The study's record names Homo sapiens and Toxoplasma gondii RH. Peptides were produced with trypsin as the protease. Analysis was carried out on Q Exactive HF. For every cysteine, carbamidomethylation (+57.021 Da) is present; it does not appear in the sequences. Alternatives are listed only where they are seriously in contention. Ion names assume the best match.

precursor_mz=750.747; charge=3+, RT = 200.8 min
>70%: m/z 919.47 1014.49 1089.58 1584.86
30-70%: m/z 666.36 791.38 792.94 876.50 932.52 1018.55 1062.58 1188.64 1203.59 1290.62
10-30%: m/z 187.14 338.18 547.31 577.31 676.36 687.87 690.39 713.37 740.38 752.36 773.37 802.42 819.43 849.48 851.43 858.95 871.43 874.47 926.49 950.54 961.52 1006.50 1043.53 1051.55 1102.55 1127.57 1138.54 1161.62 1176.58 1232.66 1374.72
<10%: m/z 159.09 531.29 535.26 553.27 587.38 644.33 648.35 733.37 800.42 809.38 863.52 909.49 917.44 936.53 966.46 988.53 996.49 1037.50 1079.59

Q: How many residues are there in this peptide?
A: The peptide is 20 residues long.

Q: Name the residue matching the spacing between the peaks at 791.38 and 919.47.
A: Difference 128.09, in line with lysine (K) (residue mass 128.09).

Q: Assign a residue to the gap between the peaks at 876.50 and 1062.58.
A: Difference 186.08, in line with tryptophan (W) (residue mass 186.08).

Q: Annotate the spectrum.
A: 159.09 Imm-W, 338.18 internal-ISH, 535.26 b5-H2O, 547.31 y5, 553.27 b5, 648.35 b6-H2O, 666.36 b6, 676.36 y6, 687.87 y12 2+, 773.37 y7-H2O, 791.38 y7, 792.94 y14 2+, 849.48 y15 2+, 876.50 b8, 909.49 y16-NH3 2+, 919.47 y8, 961.52 y17 2+, 1018.55 y9, 1062.58 b9, 1089.58 y10, 1188.64 y11, 1232.66 b11, 1374.72 y12, 1584.86 y14

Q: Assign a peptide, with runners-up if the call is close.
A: NTISHLPLWVAVKDEASLEK
How sure: 0.99